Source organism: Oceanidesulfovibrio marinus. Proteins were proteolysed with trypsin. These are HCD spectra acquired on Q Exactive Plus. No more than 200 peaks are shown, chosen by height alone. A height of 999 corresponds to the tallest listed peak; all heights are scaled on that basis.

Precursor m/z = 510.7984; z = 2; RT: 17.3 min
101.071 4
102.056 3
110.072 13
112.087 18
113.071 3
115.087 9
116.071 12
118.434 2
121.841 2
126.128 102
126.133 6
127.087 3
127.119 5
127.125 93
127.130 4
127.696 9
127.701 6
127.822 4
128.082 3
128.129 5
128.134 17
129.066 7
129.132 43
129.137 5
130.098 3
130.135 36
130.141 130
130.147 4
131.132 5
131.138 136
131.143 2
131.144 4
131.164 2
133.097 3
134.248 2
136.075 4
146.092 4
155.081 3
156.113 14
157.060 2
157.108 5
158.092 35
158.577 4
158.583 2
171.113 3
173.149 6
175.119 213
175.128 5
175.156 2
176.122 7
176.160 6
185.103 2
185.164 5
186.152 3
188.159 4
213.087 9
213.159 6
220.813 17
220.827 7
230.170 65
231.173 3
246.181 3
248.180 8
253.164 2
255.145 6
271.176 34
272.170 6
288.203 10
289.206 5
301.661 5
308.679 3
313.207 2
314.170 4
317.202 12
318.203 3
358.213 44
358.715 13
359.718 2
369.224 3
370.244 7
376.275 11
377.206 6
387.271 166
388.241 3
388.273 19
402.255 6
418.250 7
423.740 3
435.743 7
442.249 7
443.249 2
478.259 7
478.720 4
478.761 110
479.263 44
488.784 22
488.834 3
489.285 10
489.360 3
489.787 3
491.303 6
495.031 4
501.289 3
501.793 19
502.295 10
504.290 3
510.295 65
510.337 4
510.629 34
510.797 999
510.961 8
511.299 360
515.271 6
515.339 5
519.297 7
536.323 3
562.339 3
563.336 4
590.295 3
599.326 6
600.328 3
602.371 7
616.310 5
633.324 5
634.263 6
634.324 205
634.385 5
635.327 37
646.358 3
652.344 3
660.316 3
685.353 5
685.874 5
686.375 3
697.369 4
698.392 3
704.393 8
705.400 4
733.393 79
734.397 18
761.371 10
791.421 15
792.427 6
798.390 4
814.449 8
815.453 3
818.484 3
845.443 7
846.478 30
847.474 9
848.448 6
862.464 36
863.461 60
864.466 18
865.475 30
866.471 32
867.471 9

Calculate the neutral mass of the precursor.
Taking the proton mass 1.00728 off the m/z and then multiplying by 2 gives 1019.582 Da.

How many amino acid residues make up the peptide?
Number of residues: 7.

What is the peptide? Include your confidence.
* (+229.16)-STTDVLR: almost certain

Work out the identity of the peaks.
y1 +R = 175.119 | y2 +L = 288.203 | y3 +V = 387.271 | y6 +TTD = 704.393 | b1 +(+229.16)-S = 317.202 | b2 +T = 418.250 | b3 +T = 519.297 | b4 +D = 634.324 | b5 +V = 733.393 | b6 +L = 846.478 | y1-18 = 157.108 | y1-17 = 158.092 | y2-17 = 271.176 | y3-17 = 370.244 | b3-18 = 501.289 | b4-18 = 616.310 | a3 = 491.303 | a5 = 705.400 | a6 = 818.484 | parent-18^2 = 501.793 | parent^2 = 510.797 | internal-VL-28 = 185.164 | internal-VL = 213.159 | imm. R-17 = 112.087 | whole tag = 230.170 | reporter = 126.128 | reporter = 126.133 | reporter = 127.119 | reporter = 127.125 | reporter = 127.130 | reporter = 128.129 | reporter = 128.134 | reporter = 129.132 | reporter = 129.137 | reporter = 130.135 | reporter = 130.141 | reporter = 130.147 | reporter = 131.132 | reporter = 131.138 | reporter = 131.143 | reporter = 131.144 | y1 iso1 = 176.122 | whole tag iso1 = 231.173 | b1 iso1 = 318.203 | y3 iso1 = 388.273 | parent-18^2 iso1 = 502.295 | parent^2 iso1 = 511.299 | b4 iso1 = 635.327 | b5 iso1 = 734.397 | b6 iso1 = 847.474

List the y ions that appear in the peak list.
y1, y2, y3 and y6.

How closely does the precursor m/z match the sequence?
The theoretical value, m/z 510.7980, yields a relative error of +0.8 ppm.

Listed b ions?
b1, b2, b3, b4, b5 and b6.

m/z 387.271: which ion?
m/z: 387.271 | Ion: y3 | Description: the last 3 residues (VLR), charge 1+